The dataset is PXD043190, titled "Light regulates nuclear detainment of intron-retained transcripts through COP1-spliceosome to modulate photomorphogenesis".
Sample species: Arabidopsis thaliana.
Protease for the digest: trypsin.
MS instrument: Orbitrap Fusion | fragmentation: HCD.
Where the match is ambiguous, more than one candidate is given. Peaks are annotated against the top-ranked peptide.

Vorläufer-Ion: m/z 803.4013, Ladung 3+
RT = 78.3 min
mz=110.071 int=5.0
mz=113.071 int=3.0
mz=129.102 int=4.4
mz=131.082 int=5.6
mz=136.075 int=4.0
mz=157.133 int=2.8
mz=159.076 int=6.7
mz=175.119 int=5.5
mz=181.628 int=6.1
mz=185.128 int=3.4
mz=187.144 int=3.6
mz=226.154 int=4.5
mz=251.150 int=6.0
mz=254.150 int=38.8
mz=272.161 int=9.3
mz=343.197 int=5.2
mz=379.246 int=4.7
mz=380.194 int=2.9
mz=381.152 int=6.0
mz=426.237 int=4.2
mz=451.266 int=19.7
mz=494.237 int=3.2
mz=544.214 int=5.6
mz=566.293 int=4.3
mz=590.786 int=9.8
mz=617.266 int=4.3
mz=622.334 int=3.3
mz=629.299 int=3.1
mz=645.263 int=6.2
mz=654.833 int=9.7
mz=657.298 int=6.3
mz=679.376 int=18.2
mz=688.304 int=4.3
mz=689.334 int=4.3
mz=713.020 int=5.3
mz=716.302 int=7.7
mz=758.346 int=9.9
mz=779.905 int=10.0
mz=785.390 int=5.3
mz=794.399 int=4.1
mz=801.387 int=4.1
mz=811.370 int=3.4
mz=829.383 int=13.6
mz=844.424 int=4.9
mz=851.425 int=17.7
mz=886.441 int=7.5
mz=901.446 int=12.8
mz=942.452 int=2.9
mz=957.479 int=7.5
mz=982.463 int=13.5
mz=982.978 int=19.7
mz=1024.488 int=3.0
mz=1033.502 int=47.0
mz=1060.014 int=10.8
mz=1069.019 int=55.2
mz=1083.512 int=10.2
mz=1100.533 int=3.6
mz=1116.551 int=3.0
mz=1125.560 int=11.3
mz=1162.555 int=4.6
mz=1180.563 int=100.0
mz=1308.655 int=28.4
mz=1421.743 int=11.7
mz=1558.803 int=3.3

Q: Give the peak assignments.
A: y1 = 175.119, y3 = 451.266, y4 = 566.293, y5 = 679.376, y6 = 794.399, y7 = 851.425, y8 = 982.463, y9 = 1083.512, y10 = 1180.563, y10++ = 590.786, y11 = 1308.655, y11++ = 654.833, y12 = 1421.743, y13 = 1558.803, y13++ = 779.905, y14++ = 844.424, y15++ = 901.446, y16++ = 982.978, y17++ = 1033.502, y18++ = 1069.019, y18+++ = 713.020, y19++ = 1125.560, b2 = 159.076, b3 = 272.161, b4 = 343.197, b10 = 1100.533, y10-H2O = 1162.555, y17-H2O++ = 1024.488, y18-H2O++ = 1060.014, y19-H2O++ = 1116.551, b3-H2O = 254.150, b5-H2O = 426.237, a2 = 131.082, int(IA-CO) = 157.133, int(IA) = 185.128, int(KP) = 226.154, int(HL) = 251.150, int(HLK) = 379.246, int(EHL) = 380.194, int(NEH) = 381.152, int(NEHL) = 494.237, int(YNEH) = 544.214, immonium H = 110.071, immonium Y = 136.075

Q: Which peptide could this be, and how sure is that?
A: GTIATYNEHLKPTMGDIDLYR
Chance of being right: 99%